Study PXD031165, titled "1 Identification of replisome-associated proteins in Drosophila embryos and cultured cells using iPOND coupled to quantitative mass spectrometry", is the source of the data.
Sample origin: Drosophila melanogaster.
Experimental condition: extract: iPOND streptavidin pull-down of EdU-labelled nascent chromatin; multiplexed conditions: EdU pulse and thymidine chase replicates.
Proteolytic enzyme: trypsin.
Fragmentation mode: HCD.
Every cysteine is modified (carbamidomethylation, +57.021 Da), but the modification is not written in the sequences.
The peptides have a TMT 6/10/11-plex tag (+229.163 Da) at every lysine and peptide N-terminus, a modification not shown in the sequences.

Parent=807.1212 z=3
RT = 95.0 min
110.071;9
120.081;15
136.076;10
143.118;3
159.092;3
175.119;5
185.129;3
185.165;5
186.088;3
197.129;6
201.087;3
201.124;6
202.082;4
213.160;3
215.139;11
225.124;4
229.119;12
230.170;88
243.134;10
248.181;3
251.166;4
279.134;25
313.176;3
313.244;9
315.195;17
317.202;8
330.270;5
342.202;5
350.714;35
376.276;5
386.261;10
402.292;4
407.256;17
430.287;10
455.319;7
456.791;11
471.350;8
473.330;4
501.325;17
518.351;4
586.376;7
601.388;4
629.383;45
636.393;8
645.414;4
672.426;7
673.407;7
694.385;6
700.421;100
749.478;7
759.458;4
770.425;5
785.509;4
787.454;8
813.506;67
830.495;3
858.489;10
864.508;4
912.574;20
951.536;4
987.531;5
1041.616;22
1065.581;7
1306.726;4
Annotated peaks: 700.42 is b5, 230.17 is whole tag, 813.51 is b6, 629.38 is b4, 279.13 is y2, 1041.62 is b8, 912.57 is b7, 501.33 is b3, 229.12 is internal VE, 215.14 is internal EL-CO, 430.29 is b2, 136.08 is imm(Y), 243.13 is internal EL, 636.39 is y3, 317.20 is b1, 471.35 is internal LK, 455.32 is internal KP, 749.48 is y4, 672.43 is a5, 673.41 is internal SDLK, 586.38 is internal DLK, 1065.58 is y7, 201.12 is internal VE-CO, 342.20 is internal LVE, 185.17 is internal LV-CO, 864.51 is y5, 202.08 is internal NS, 785.51 is a6, 601.39 is a4, 473.33 is a3, 225.12 is internal EL-H2O, 951.54 is y6, 402.29 is a2, 213.16 is internal LV, 186.09 is internal AN, 201.09 is internal EA, 185.13 is internal IA
Candidates, best first: {"SIAQALVELEANSDLKPY": "99%"}
Modified residues: only the fixed ones; Chemical formula: C103[13C]8H181N23[15N]2O34; Calculated mass: 2418.3412 Da; Backbone bonds with an ion: 14 of 17; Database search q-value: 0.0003; Measured neutral mass: 2418.342 Da; Cleavage: one end was not made by the enzyme; Residues the ladder does not order: L9-A11, P17-Y18